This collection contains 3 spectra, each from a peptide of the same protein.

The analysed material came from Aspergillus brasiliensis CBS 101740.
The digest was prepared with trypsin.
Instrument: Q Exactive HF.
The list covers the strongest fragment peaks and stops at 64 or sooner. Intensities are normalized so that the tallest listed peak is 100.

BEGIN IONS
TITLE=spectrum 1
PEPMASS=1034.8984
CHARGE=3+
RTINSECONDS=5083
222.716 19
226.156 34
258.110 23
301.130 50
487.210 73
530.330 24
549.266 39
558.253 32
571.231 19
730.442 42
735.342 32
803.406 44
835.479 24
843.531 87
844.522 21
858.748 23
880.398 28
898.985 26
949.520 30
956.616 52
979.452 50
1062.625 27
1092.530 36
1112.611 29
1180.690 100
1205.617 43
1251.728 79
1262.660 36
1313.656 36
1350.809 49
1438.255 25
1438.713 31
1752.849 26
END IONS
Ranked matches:
* [Acetyl]-SQSNVGQHVILTGANGFVASHILSILIER, confident, 99%
Explained peaks: 530.330 (y4) | 730.442 (y6 +SI) | 843.531 (y7 +L) | 956.616 (y8 +I) | 1180.690 (y10 +SH) | 1251.728 (y11 +A) | 1350.809 (y12 +V) | 949.520 (y18^2) | 1062.625 (y20^2 +IL) | 258.110 (b2 +[Acetyl]-SQ) | 558.253 (b5 +SNV) | 880.398 (b8 +GQH) | 979.452 (b9 +V) | 1092.530 (b10 +I) | 1205.617 (b11 +L) | 803.406 (b16^2) | 1752.849 (b17 +F)

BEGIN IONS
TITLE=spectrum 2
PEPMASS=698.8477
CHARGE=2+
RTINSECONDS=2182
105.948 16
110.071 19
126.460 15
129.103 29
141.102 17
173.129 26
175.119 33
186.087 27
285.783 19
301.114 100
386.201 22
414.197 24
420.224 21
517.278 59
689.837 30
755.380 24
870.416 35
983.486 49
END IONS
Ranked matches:
* ANDIIDTHPSWK, confident, 99%
Explained peaks: 420.224 (y3 +SWK) | 517.278 (y4 +P) | 755.380 (y6 +TH) | 870.416 (y7 +D) | 983.486 (y8 +I) | 186.087 (b2 +AN) | 301.114 (b3 +D) | 414.197 (b4 +I) | 129.103 (y1-H2O) | 386.201 (a4) | 689.837 (precursor-H2O^2) | 110.071 (immonium H)

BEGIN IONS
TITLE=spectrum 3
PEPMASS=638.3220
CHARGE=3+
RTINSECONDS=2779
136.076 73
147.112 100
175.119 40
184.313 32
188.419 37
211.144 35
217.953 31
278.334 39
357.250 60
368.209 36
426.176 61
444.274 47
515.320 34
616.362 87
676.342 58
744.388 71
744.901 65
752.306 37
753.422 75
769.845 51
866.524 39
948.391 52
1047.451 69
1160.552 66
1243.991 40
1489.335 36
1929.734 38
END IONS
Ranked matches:
* NSSHPFDYVIHTASPLK, confident, 99%
Explained peaks: 147.112 (y1 +K) | 357.250 (y3 +PL) | 444.274 (y4 +S) | 515.320 (y5 +A) | 616.362 (y6 +T) | 753.422 (y7 +H) | 866.524 (y8 +I) | 744.388 (y13^2) | 426.176 (b4) | 948.391 (b8) | 1047.451 (b9 +V) | 1160.552 (b10 +I) | 368.209 (y7-H2O^2) | 769.845 (b14-H2O^2) | 211.144 (internal PL) | 136.076 (immonium Y)

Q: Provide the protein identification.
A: NAD-dependent epimerase/dehydratase domain-containing protein (ASPBRDRAFT_666527, A0A1L9U3A9).

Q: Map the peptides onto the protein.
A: SQSNVGQHVILTGANGFVASHILSILIER (2-30), ANDIIDTHPSWK (44-55), NSSHPFDYVIHTASPLK (78-94).

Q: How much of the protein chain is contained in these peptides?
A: 58 of its 361 residues (16%).